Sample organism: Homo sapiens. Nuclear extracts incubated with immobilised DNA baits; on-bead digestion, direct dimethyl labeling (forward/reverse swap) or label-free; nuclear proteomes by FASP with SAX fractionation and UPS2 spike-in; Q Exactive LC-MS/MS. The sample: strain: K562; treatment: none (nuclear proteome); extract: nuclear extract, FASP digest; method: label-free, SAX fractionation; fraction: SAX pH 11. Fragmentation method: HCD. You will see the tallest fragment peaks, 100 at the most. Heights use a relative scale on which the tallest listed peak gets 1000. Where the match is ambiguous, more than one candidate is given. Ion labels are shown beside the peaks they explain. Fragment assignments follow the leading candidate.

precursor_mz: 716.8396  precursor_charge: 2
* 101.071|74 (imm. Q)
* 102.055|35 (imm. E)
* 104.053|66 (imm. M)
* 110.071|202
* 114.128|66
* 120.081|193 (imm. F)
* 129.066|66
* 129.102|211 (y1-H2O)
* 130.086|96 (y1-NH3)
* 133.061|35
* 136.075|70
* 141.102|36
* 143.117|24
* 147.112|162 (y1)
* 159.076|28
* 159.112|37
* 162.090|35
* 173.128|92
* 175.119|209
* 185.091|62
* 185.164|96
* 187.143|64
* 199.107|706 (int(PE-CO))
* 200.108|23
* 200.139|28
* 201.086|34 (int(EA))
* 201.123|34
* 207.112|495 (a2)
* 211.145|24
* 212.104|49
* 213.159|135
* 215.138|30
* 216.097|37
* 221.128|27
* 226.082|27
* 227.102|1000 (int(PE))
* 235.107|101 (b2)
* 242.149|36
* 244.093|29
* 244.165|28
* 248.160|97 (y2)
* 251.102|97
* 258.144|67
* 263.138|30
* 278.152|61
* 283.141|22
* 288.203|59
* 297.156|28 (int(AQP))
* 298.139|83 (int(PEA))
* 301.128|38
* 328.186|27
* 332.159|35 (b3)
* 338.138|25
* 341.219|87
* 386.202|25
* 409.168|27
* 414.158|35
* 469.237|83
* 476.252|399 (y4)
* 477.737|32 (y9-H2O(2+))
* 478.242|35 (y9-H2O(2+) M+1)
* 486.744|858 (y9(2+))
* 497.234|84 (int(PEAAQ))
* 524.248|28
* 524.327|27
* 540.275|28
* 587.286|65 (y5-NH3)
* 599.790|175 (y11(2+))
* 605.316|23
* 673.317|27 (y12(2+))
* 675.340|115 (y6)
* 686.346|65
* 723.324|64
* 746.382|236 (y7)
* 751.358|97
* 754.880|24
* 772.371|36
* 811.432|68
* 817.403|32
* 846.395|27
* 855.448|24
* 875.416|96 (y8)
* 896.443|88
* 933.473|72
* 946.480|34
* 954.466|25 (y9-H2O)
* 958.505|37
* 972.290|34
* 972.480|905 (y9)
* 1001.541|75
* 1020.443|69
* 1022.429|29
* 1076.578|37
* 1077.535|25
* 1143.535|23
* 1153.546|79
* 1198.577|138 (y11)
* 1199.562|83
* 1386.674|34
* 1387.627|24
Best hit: SFPEPEAAQPMTK - 99%
Modifications: none; Molecular formula: C63H97N15O21S; Precursor mass error: -4.0 ppm; Intensity explained: 65%; Backbone bonds with an ion: 10 of 12; Stretches of unproven order: A8-Q9, P10-M11